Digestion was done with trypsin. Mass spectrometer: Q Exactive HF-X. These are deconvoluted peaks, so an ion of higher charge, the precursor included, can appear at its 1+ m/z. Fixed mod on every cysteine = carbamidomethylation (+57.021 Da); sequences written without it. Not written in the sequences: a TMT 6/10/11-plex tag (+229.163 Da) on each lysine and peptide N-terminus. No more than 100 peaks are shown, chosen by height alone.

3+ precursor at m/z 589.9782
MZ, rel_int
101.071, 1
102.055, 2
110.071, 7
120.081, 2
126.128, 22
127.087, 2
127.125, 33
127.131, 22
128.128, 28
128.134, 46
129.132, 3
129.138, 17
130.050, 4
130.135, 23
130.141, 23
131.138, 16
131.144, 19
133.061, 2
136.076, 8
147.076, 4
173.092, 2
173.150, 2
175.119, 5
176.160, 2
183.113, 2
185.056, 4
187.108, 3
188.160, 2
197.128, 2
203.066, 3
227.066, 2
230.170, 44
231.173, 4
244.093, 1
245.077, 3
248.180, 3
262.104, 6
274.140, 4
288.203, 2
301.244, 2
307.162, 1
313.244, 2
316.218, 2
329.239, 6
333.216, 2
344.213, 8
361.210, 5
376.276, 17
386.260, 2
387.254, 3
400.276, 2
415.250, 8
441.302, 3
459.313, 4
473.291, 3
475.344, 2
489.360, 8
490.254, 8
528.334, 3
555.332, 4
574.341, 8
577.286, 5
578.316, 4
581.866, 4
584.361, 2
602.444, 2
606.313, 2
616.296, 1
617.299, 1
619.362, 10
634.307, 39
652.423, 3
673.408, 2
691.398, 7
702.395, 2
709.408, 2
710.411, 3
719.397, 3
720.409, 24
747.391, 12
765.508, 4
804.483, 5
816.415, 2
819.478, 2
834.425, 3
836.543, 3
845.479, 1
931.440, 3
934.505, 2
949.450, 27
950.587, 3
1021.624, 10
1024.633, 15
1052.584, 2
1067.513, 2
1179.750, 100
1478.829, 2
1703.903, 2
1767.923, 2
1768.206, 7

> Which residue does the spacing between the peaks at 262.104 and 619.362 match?
For a gap of 357.258, the match is lysine (K) with a TMT 6/10/11-plex tag, with residue mass 357.258.

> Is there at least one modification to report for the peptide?
No.

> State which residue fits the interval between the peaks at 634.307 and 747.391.
The observed gap, 113.084, agrees with the residue mass of leucine or isoleucine (L/I), 113.084.

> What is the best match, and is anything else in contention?
1. MESGLSDVTKDQ - almost certain

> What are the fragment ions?
- reporter, 128.13
- tag ion, 230.17
- b4, 634.31
- reporter, 127.13
- reporter, 128.13
- b7, 949.45
- y4, 720.41
- reporter, 130.14
- reporter, 130.14
- reporter, 126.13
- reporter, 127.13
- reporter, 131.14
- reporter, 129.14
- reporter, 131.14
- b5, 747.39
- y3, 619.36
- b2, 490.25
- TKD internal, 574.34
- y2, 262.10
- b3, 577.29
- b1, 361.21
- y1, 147.08
- tag ion 13C, 231.17
- a5, 719.40
- reporter, 129.13
- b6, 834.43
- y2-NH3, 245.08
- b7-H2O, 931.44
- y5, 819.48
- a4, 606.31
- parent, 1767.92
- a1, 333.22
- DVTK internal, 673.41
- imm(E), 102.06
- y4-H2O, 702.40
- b6-H2O, 816.42
- y6, 934.51
- imm(Q), 101.07
- b4-H2O, 616.30
- y2-H2O, 244.09

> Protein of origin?
Protein THEM6 (THEM6, Q8WUY1), residues 197 to 208.

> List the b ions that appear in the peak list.
b1, b2, b3, b4, b5, b6 and b7.